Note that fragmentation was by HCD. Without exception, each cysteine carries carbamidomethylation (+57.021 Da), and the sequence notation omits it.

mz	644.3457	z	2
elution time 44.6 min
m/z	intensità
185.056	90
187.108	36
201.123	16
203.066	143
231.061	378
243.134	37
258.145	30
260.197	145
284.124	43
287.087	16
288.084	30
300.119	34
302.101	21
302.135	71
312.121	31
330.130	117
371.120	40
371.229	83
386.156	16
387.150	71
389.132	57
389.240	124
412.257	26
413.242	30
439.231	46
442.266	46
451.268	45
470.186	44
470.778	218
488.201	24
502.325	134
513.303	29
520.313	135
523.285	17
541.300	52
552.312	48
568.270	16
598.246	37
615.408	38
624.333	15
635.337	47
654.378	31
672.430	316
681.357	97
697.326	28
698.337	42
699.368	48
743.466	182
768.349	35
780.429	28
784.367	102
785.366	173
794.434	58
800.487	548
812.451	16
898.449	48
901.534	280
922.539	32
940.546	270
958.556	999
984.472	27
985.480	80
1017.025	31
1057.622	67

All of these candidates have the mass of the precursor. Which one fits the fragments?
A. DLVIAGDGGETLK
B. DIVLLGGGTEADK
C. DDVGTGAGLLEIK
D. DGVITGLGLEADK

DDVGTGAGLLEIK, candidate C.

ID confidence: 99%
Explained peaks: a2 = 203.066, b2 = 231.061, int. LE = 243.134, int. VGT = 258.145, y2 = 260.197, a3 = 302.135, b3-18 = 312.121, b3 = 330.130, y3-18 = 371.229, b4 = 387.150, y3 = 389.240, int. GLLE = 413.242, y9-18(2+) = 442.266, y9(2+) = 451.268, b5-18 = 470.186, y10-18(2+) = 470.778, b5 = 488.201, y4 = 502.325, y11-18(2+) = 520.313, b7-18 = 598.246, y5 = 615.408, precursor-18(2+) = 635.337, y6 = 672.430, y7 = 743.466, b9-18 = 768.349, y8 = 800.487, y9 = 901.534, y10-18 = 940.546, y10 = 958.556, y11 = 1057.622